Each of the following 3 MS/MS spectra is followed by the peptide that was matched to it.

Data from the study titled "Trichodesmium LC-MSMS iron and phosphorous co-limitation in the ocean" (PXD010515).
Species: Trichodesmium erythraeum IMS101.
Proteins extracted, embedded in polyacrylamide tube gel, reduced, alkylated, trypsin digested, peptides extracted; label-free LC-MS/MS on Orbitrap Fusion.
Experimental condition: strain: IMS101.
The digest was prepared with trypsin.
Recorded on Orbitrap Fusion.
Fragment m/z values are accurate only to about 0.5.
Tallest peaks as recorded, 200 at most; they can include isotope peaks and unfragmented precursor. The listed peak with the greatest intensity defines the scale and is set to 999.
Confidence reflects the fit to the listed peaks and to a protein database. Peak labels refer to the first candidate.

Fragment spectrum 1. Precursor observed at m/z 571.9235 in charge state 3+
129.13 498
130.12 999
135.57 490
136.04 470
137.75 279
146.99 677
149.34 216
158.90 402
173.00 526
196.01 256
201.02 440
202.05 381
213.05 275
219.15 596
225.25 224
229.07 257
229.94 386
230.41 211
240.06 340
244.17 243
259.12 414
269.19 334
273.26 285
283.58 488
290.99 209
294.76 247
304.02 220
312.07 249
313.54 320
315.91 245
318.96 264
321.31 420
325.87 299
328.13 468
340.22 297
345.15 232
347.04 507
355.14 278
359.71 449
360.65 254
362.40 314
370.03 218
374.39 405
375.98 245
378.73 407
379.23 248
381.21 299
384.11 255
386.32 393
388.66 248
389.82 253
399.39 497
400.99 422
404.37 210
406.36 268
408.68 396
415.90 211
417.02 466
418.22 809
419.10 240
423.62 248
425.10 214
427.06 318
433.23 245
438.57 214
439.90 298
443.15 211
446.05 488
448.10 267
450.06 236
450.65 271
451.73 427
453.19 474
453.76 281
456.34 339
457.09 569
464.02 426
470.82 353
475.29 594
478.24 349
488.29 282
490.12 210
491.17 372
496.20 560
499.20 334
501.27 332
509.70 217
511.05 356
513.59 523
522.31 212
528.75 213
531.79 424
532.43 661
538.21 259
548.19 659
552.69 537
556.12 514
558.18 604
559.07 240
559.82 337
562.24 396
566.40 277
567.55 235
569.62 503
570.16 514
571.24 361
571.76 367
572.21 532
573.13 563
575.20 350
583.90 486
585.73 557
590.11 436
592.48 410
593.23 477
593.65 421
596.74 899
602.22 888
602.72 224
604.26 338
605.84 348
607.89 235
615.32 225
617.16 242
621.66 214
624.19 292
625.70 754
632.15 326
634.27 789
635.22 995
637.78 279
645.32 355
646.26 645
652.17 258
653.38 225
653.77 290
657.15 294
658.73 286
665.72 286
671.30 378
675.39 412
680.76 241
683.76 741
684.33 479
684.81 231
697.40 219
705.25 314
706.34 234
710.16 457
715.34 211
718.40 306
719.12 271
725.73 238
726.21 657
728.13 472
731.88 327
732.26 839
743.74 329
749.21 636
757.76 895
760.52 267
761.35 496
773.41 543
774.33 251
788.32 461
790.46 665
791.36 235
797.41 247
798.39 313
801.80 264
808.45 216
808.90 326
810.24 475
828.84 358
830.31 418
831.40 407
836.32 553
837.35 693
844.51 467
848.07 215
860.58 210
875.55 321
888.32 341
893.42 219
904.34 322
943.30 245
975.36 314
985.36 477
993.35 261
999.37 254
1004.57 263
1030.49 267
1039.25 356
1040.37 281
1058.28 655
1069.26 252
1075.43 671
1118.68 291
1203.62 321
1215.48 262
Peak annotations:
mz,ion
146.99,y(1) +K
374.39,y(3) +VQ
645.32,y(5) +RD
760.52,y(6) +D
496.20,y(8)^2 +C(cam)A
634.27,y(10)^2 +EM(ox)
683.76,y(11)^2 +V
201.02,b(2) +EA
1069.26,b(9)
173.00,a(2)
Hits:
* EAFVEM(ox)C(cam)ADRDVQK: 0.99
Calculated monoisotopic mass: 1712.7498 Da; Mass error: -0.7 ppm; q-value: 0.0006; Source protein: Geranylgeranyl reductase (Tery_1823, Q114J4); Measured neutral mass: 1712.749 Da

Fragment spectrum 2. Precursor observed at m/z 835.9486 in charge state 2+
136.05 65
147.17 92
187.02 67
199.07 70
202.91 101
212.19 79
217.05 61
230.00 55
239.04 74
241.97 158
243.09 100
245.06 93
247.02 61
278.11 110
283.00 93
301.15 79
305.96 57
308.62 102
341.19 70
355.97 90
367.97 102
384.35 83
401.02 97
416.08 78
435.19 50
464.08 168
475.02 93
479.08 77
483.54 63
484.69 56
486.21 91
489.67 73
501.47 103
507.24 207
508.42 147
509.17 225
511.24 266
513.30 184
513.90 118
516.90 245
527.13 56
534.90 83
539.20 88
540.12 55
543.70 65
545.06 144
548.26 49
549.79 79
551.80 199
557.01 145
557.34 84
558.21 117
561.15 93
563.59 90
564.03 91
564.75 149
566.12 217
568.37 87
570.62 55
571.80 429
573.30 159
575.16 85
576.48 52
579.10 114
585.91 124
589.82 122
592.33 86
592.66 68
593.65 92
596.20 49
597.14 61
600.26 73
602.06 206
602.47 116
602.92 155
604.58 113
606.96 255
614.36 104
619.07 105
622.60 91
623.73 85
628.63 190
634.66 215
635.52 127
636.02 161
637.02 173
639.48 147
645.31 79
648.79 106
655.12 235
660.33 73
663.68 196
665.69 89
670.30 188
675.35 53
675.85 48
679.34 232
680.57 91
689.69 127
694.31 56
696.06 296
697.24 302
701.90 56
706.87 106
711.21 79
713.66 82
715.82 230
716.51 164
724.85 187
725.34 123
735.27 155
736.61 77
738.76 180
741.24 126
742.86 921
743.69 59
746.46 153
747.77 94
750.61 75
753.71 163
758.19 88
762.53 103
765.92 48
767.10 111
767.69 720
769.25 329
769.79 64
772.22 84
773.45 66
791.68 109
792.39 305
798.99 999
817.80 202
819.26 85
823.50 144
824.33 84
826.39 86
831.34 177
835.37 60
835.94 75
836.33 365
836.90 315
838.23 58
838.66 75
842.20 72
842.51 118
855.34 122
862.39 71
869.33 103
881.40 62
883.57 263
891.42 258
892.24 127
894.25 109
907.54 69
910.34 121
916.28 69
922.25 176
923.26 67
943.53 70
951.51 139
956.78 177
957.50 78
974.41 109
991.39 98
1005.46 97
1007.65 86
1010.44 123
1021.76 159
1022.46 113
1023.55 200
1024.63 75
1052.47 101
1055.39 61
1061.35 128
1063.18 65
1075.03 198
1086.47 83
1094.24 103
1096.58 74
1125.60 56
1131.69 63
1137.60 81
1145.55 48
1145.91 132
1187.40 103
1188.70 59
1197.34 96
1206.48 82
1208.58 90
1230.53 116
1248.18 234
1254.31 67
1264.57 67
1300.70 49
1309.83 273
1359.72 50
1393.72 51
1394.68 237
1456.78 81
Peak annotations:
mz,ion
147.17,y(1) +K
278.11,y(2) +M
464.08,y(4) +GE
592.33,y(5) +K
974.41,y(9)
1300.70,y(12) +LGR
199.07,b(2) +VV
697.24,b(7)
907.54,b(9) +PI
1022.46,b(10) +D
1264.57,b(13) +GKG
1393.72,b(14) +E
957.50,y(9)-NH3
513.30,a(6)
679.34,b(7)-H2O or y(13)^2
Hits:
* VVDGLGRPIDGKGEMK: 0.90
Calculated monoisotopic mass: 1669.8821 Da; Mass error: +0.3 ppm; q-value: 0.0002; Source protein: ATP synthase subunit alpha (atpA, Q112Z6); Measured neutral mass: 1669.883 Da

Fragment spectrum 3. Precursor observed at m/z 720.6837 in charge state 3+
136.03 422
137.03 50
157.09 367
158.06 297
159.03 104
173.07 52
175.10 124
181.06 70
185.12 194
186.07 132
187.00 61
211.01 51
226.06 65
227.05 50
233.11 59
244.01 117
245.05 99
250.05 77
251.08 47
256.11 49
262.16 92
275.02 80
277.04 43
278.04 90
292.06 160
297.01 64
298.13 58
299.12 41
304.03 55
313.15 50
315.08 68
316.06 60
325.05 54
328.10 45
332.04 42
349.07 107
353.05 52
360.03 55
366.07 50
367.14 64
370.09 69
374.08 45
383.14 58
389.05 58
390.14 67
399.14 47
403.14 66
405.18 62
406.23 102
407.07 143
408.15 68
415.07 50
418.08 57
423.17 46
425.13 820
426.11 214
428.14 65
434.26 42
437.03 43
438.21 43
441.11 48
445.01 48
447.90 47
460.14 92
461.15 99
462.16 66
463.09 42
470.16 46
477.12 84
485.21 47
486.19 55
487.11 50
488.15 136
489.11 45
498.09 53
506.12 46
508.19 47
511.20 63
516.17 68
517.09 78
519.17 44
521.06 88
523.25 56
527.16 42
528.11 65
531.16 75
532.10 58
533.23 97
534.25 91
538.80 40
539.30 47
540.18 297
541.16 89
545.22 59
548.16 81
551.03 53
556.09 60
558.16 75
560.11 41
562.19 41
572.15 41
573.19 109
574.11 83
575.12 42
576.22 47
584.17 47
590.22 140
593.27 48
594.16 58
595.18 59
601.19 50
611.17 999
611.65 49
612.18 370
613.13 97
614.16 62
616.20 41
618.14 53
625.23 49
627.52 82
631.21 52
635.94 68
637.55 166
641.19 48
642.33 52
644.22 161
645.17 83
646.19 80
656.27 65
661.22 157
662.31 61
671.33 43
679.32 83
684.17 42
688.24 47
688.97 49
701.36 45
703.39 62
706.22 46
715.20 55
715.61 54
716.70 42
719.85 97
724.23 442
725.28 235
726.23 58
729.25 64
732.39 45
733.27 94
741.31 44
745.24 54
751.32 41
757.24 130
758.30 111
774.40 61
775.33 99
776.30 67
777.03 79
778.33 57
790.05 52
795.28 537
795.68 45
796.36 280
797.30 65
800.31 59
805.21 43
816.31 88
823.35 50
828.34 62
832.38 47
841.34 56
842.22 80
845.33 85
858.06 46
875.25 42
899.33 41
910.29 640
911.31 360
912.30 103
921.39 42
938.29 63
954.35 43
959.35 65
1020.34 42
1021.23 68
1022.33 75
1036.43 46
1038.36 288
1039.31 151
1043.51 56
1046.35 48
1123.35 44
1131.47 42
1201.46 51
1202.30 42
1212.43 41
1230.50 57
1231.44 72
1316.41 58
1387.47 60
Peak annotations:
mz,ion
175.10,y(1) +R
262.16,y(2) +S
425.13,y(3) +Y
540.18,y(4) +D
611.17,y(5) +A
724.23,y(6) +I
795.28,y(7) +A
910.29,y(8) +D
1038.36,y(9) +Q
1201.46,y(10) +Y
185.12,b(2) +AI
256.11,b(3) +A
370.09,b(4) +N
533.23,b(5) +Y
661.22,b(6) +Q
774.40,b(7) +L
845.33,b(8) +A
959.35,b(9) +N
775.33,b(14)^2
244.01,y(2)-H2O
407.07,y(3)-H2O
644.22,b(6)-NH3
757.24,b(7)-NH3
157.09,a(2)
136.03,immonium Y
426.11,y(3) M+1
541.16,y(4) M+1
645.17,b(6)-NH3 M+1
662.31,b(6) M+1
725.28,y(6) M+1
911.31,y(8) M+1
1039.31,y(9) M+1
1202.30,y(10) M+1
Hits:
* AIANYQLANYQDAIADYSR: 0.99
Calculated monoisotopic mass: 2159.0283 Da; Mass error: +0.4 ppm; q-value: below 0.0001; Source protein: Tetratricopeptide TPR_2 (Tery_3314, Q10ZA6); Measured neutral mass: 2159.029 Da